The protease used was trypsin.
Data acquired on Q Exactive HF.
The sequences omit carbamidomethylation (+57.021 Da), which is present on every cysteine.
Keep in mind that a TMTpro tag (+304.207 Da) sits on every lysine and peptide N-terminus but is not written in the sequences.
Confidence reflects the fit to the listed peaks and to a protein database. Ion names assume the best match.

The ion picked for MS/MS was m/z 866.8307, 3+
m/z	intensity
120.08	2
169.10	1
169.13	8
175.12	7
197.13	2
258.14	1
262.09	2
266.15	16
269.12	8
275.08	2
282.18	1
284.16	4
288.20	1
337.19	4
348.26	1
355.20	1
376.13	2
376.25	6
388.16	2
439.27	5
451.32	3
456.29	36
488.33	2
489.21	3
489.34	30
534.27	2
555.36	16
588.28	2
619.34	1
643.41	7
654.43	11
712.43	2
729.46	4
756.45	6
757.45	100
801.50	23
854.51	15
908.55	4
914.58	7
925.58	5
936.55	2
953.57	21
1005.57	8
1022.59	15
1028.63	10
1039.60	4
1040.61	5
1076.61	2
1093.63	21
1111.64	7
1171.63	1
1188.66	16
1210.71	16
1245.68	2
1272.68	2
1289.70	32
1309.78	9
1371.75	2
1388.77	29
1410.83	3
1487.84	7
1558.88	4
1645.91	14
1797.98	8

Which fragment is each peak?
175.12 = y1 +R; 288.20 = y2 +L; 456.29 = y4 +PA; 555.36 = y5 +V; 654.43 = y6 +V; 801.50 = y7 +F; 914.58 = y8 +L; 1028.63 = y9 +N; 1188.66 = y10 +C; 1289.70 = y11 +T; 1388.77 = y12 +V; 1487.84 = y13 +V; 1558.88 = y14 +A; 1645.91 = y15 +S; 376.25 = b1 +A; 489.34 = b2 +L; 643.41 = b4 +PG; 757.45 = b5 +N; 854.51 = b6 +P; 953.57 = b7 +V; 1040.61 = b8 +S; 1111.64 = b9 +A; 1210.71 = b10 +V; 1309.78 = b11 +V; 1410.83 = b12 +T; 1797.98 = b15 +CNL; 439.27 = y4-NH3; 1171.63 = y10-NH3; 1272.68 = y11-NH3; 1371.75 = y12-NH3; 936.55 = b7-NH3; 1022.59 = b8-H2O; 1093.63 = b9-H2O; 348.26 = a1; 729.46 = a5; 925.58 = a7; 169.10 = int(PA); 169.13 = int(PV-CO); 197.13 = int(PV); 258.14 = int(VSA); 262.09 = int(TC); 266.15 = int(PVS-H2O); 269.12 = int(PGN); 275.08 = int(CN); 282.18 = int(PAL); 284.16 = int(PVS); 355.20 = int(PVSA); 376.13 = int(TCN); 388.16 = int(CNL); 489.21 = int(TCNL); 120.08 = F immonium

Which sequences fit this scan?
ALPGNPVSAVVTCNLFVVPALR
Posterior probability: 99%

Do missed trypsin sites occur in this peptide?
None present.

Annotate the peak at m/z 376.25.
The m/z 376.25 peak is b1, meaning the first residue (A), charge 1+.

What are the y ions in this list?
y1, y2, y4, y5, y6, y7, y8, y9, y10, y11, y12, y13, y14 and y15.

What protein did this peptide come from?
Gephyrin (Gphn, Q03555), residues 655 to 676.